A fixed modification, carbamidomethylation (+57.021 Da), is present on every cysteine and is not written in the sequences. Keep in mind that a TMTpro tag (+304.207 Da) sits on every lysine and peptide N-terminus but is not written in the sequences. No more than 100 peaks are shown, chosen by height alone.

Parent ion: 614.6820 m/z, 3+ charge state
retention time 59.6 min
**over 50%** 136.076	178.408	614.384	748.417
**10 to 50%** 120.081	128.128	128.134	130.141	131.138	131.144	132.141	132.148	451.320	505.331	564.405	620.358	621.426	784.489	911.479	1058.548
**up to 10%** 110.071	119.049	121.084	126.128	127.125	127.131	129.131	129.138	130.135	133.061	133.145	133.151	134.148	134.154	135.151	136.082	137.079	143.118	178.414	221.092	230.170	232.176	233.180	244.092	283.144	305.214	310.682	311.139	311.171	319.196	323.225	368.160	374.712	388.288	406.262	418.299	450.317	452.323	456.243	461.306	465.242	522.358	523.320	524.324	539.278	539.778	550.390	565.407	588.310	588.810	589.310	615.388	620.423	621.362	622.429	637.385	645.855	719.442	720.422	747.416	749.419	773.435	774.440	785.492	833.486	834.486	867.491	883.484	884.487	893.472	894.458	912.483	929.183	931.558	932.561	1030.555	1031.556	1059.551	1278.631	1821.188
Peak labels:
451.320	y1 +K
564.405	y2 +I
621.426	y3 +G
784.489	y4 +Y
931.558	y5 +F
406.262	b1 +T
505.331	b2 +V
620.358	b3 +D
748.417	b4 +Q
911.479	b5 +Y
1058.548	b6 +F
1278.631	b8 +YG
893.472	b5-18
894.458	b5-17
720.422	a4
883.484	a5
1030.555	a6
221.092	int(YG)
244.092	int(DQ)
283.144	int(YF-28)
311.139	int(YF)
368.160	int(FYG)
120.081	immonium F
136.076	immonium Y
305.214	intact tag
126.128	tag reporter
127.125	tag reporter
127.131	tag reporter
128.128	tag reporter
128.134	tag reporter
129.131	tag reporter
129.138	tag reporter
130.135	tag reporter
130.141	tag reporter
131.138	tag reporter
131.144	tag reporter
132.141	tag reporter
132.148	tag reporter
133.145	tag reporter
133.151	tag reporter
134.148	tag reporter
134.154	tag reporter
135.151	tag reporter
121.084	immonium F iso1
137.079	immonium Y iso1
452.323	y1 iso1
565.407	y2 iso1
621.362	b3 iso1
622.429	y3 iso1
749.419	b4 iso1
785.492	y4 iso1
884.487	a5 iso1
912.483	b5 iso1
932.561	y5 iso1
1031.556	a6 iso1
1059.551	b6 iso1
Proposed peptide: TVDQYFYGIK
ID confidence: confident, 99%
PTMs: only the fixed ones
Molecular formula: C75[13C]14H134N14[15N]4O23
Intensity explained: 72%
Cleavages seen: 9 of 9
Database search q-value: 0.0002
Protein match: Lysosomal alpha-mannosidase (MAN2B1, O00754)
Protein positions: 80-89
Residues the ladder does not order: none

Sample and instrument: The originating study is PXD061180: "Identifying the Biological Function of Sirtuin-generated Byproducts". The analysed material came from Homo sapiens. Sample conditions: strain: HCT116; material: cell lysate; extract: soluble fraction after 48-58 °C heat gradient; multiplexed treatments: water control, O-acetyl-ADP-ribose, ADP-ribose, nicotinamide, NAD, AMP (1 mM each). Peptides were produced with trypsin as the protease. MS/MS on Orbitrap Fusion Lumos, fragmentation by HCD.